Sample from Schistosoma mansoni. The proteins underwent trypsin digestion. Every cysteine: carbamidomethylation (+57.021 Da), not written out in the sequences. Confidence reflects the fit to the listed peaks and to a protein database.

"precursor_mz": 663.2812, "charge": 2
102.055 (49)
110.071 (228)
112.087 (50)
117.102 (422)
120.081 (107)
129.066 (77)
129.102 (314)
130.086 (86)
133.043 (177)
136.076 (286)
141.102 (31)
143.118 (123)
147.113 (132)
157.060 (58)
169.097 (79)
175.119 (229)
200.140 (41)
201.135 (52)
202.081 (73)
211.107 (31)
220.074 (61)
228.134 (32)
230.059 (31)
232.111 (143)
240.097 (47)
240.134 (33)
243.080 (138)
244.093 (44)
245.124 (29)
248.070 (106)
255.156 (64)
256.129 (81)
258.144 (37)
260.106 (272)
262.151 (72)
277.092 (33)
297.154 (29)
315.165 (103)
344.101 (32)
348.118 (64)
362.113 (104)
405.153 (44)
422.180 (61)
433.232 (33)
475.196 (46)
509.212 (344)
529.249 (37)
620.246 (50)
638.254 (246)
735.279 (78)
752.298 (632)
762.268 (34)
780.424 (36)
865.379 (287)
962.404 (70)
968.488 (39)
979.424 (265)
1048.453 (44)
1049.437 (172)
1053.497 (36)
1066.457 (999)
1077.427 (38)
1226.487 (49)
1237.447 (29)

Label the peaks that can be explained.
102.055 is immonium E; 112.087 is immonium R-NH3; 133.043 is immonium C(cam); 175.119 is y1+; 200.140 is internal NL-CO; 202.081 is internal SN; 220.074 is internal CS-CO; 228.134 is internal NL; 230.059 is internal CS-H2O; 232.111 is a2+; 244.093 is internal NE; 245.124 is y2-NH3+; 248.070 is internal CS; 260.106 is b2+; 262.151 is y2+; 297.154 is internal SNL-H2O; 315.165 is internal SNL; 344.101 is internal CSN-H2O; 362.113 is internal CSN; 405.153 is y3-NH3+; 422.180 is y3+; 475.196 is internal CSNL; 509.212 is y4+; 620.246 is y5-H2O+; 638.254 is y5+; 752.298 is y6+; 865.379 is y7+; 962.404 is y8-NH3+; 979.424 is y8+; 1048.453 is y9-H2O+; 1049.437 is y9-NH3+; 1066.457 is y9+; 1226.487 is y10+

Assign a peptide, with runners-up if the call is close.
VCSNLNESCSR (prob. 99%)

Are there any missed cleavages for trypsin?
No, none.

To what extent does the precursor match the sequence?
Using the theoretical m/z of 663.2823, one obtains an error of -1.6 ppm.

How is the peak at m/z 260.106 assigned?
The peak at m/z 260.106 is assigned to b2+, which represents the first 2 residues (VC), charge 1+.